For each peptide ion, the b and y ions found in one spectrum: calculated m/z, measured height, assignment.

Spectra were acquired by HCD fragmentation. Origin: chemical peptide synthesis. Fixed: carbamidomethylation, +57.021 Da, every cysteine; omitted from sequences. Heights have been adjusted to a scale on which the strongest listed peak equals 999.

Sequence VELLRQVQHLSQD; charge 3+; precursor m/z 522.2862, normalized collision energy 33
(134.04, 619) <y1>
(229.12, 979) <b2>
(262.10, 150) <y2>
(342.20, 50) <b3>
(349.14, 110) <y3>
(462.22, 70) <y4>
(552.32, 330) <b9^2>
(599.28, 130) <y5>
(608.86, 240) <b10^2>
(612.33, 220) <y10^2>
(652.38, 310) <b11^2>
(668.87, 999) <y11^2>
(727.34, 70) <y6>
(733.39, 619) <y12^2>
(739.45, 230) <b6>
(838.51, 70) <b7>
(966.57, 270) <b8>

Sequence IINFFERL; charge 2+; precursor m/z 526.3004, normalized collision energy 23
(227.18, 310) <b2>
(288.20, 20) <y2>
(341.22, 120) <b3>
(413.22, 30) <y6^2>
(417.25, 40) <y3>
(460.75, 20) <b7^2>
(469.76, 40) <y7^2>
(488.29, 30) <b4>
(564.31, 170) <y4>
(711.38, 170) <y5>
(825.43, 999) <y6>
(920.50, 10) <b7>
(938.51, 110) <y7>

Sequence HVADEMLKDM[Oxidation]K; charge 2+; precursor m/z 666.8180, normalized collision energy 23
(237.13, 999) <b2>
(294.15, 416) <y2>
(409.18, 166) <y3>
(423.20, 83) <b4>
(593.77, 250) <b10^2>
(598.29, 166) <y10^2>
(1039.49, 416) <b9>
(1096.50, 999) <y9>

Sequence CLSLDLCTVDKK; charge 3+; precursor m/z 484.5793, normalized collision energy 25
(138.11, 10) <y2^2>
(147.11, 120) <y1>
(274.12, 130) <b2>
(275.21, 160) <y2>
(361.15, 40) <b3>
(375.69, 60) <y6^2>
(390.23, 30) <y3>
(432.24, 100) <y7^2>
(474.24, 10) <b4>
(489.30, 70) <y4>
(489.75, 120) <y8^2>
(546.29, 100) <y9^2>
(589.27, 150) <b5>
(589.81, 999) <y10^2>
(590.35, 110) <y5>
(646.35, 110) <y11^2>
(702.35, 30) <b6>
(750.38, 100) <y6>
(863.47, 30) <y7>
(978.49, 60) <y8>

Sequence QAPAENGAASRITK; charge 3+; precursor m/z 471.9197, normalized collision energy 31
(147.11, 140) <y1>
(200.10, 150) <b2>
(248.16, 50) <y2>
(302.69, 10) <y5^2>
(338.21, 40) <y6^2>
(373.73, 20) <y7^2>
(402.24, 80) <y8^2>
(459.26, 140) <y9^2>
(517.35, 10) <y4>
(523.78, 180) <y10^2>
(559.30, 320) <y11^2>
(604.38, 160) <y5>
(607.83, 999) <y12^2>
(634.32, 30) <b13^2>
(643.35, 50) <y13^2>
(668.30, 20) <b7>
(675.41, 290) <y6>
(746.45, 80) <y7>
(803.47, 120) <y8>
(917.52, 90) <y9>
(1046.56, 60) <y10>
(1117.60, 40) <y11>

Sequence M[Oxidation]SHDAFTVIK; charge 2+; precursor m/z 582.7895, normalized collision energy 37
(147.11, 999) <y1>
(235.07, 80) <b2>
(260.20, 599) <y2>
(359.27, 70) <y3>
(372.13, 80) <b3>
(403.66, 80) <b7^2>
(460.31, 90) <y4>
(465.76, 430) <y8^2>
(487.16, 230) <b4>
(509.27, 150) <y9^2>
(558.20, 280) <b5>
(607.38, 50) <y5>
(678.42, 140) <y6>
(705.27, 320) <b6>
(793.45, 280) <y7>
(806.31, 300) <b7>
(905.38, 180) <b8>
(930.50, 90) <y8>
(1017.54, 50) <y9>

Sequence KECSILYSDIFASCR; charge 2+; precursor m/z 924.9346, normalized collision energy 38
(175.12, 240) <y1>
(258.14, 190) <b2>
(335.15, 70) <y2>
(418.18, 130) <b3>
(422.18, 150) <y3>
(493.22, 180) <y4>
(505.21, 90) <b4>
(618.29, 100) <b5>
(640.29, 230) <y5>
(731.38, 60) <b6>
(753.37, 999) <y6>
(868.40, 200) <y7>
(955.43, 559) <y8>
(1118.49, 869) <y9>
(1231.58, 859) <y10>
(1344.66, 220) <y11>
(1431.69, 230) <y12>
(1591.72, 190) <y13>
(1720.77, 100) <y14>

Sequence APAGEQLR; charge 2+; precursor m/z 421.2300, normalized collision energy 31
(169.10, 260) <b2>
(240.13, 30) <b3>
(385.71, 440) <y7^2>
(416.26, 160) <y3>
(545.30, 30) <y4>
(602.33, 549) <y5>
(673.36, 999) <y6>
(770.42, 120) <y7>